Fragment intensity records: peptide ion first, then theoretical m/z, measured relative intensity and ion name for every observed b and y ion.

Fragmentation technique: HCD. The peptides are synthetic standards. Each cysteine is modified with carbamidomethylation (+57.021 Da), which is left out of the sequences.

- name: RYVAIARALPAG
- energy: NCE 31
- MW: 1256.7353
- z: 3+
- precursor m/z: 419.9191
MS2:
mz 244.129 abund 60 [y3]
mz 245.642 abund 10 [b4^2]
mz 320.172 abund 20 [b2]
mz 415.753 abund 160 [b7^2]
mz 419.240 abund 60 [b3]
mz 451.272 abund 400 [b8^2]
mz 490.277 abund 80 [b4]
mz 507.814 abund 1000 [b9^2]
mz 556.340 abund 30 [b10^2]
mz 591.859 abund 90 [b11^2]
mz 603.361 abund 10 [b5]
mz 655.389 abund 20 [y7]
END

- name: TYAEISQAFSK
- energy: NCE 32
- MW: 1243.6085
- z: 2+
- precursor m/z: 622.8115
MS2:
mz 147.113 abund 80 [y1]
mz 234.145 abund 210 [y2]
mz 265.118 abund 1000 [b2]
mz 336.155 abund 340 [b3]
mz 381.213 abund 250 [y3]
mz 390.716 abund 10 [y7^2]
mz 452.250 abund 270 [y4]
mz 465.198 abund 140 [b4]
mz 578.282 abund 10 [b5]
mz 580.309 abund 100 [y5]
mz 667.341 abund 610 [y6]
mz 780.425 abund 430 [y7]
mz 909.468 abund 350 [y8]
mz 980.505 abund 970 [y9]
mz 1143.568 abund 20 [y10]
END

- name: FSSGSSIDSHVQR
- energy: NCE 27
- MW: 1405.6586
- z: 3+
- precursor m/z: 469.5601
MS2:
mz 175.119 abund 70 [y1]
mz 235.108 abund 250 [b2]
mz 270.156 abund 20 [y4^2]
mz 303.178 abund 120 [y2]
mz 313.672 abund 120 [y5^2]
mz 371.186 abund 50 [y6^2]
mz 402.246 abund 110 [y3]
mz 427.728 abund 80 [y7^2]
mz 471.244 abund 180 [y8^2]
mz 514.760 abund 200 [y9^2]
mz 539.305 abund 80 [y4]
mz 543.270 abund 350 [y10^2]
mz 586.786 abund 1000 [y11^2]
mz 626.337 abund 170 [y5]
mz 630.302 abund 560 [y12^2]
mz 741.364 abund 340 [y6]
mz 854.448 abund 90 [y7]
mz 941.480 abund 70 [y8]
mz 1028.512 abund 20 [y9]
mz 1085.533 abund 20 [y10]
END

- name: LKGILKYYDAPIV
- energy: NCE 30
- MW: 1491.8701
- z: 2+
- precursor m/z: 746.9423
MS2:
mz 118.086 abund 30 [y1]
mz 231.170 abund 80 [y2]
mz 242.186 abund 310 [b2]
mz 299.208 abund 80 [b3]
mz 328.223 abund 830 [y3]
mz 399.260 abund 130 [y4]
mz 412.292 abund 190 [b4]
mz 525.376 abund 170 [b5]
mz 547.816 abund 30 [b9^2]
mz 583.334 abund 220 [b10^2]
mz 631.861 abund 1000 [b11^2]
mz 653.471 abund 90 [b6]
mz 677.350 abund 30 [y6]
mz 688.403 abund 230 [b12^2]
mz 690.400 abund 60 [y12^2]
mz 816.534 abund 90 [b7]
mz 968.509 abund 80 [y8]
mz 979.598 abund 70 [b8]
mz 1081.593 abund 100 [y9]
mz 1094.625 abund 150 [b9]
mz 1165.662 abund 890 [b10]
mz 1251.698 abund 210 [y11]
mz 1375.798 abund 30 [b12]
END

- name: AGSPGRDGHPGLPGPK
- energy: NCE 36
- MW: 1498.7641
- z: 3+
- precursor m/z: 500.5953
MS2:
mz 129.066 abund 110 [b2]
mz 147.113 abund 70 [y1]
mz 216.098 abund 70 [b3]
mz 244.166 abund 270 [y2]
mz 301.187 abund 150 [y3]
mz 333.203 abund 500 [y7^2]
mz 398.240 abund 1000 [y4]
mz 418.194 abund 110 [b9^2]
mz 495.231 abund 180 [b11^2]
mz 511.324 abund 70 [y5]
mz 526.273 abund 10 [b6]
mz 551.773 abund 120 [b12^2]
mz 568.345 abund 320 [y6]
mz 594.318 abund 40 [y12^2]
mz 628.810 abund 80 [b14^2]
mz 641.300 abund 110 [b7]
mz 642.844 abund 210 [y13^2]
mz 665.398 abund 650 [y7]
mz 686.360 abund 60 [y14^2]
mz 698.322 abund 130 [b8]
mz 714.871 abund 150 [y15^2]
mz 835.381 abund 360 [b9]
mz 974.505 abund 40 [y10]
mz 1102.539 abund 20 [b12]
END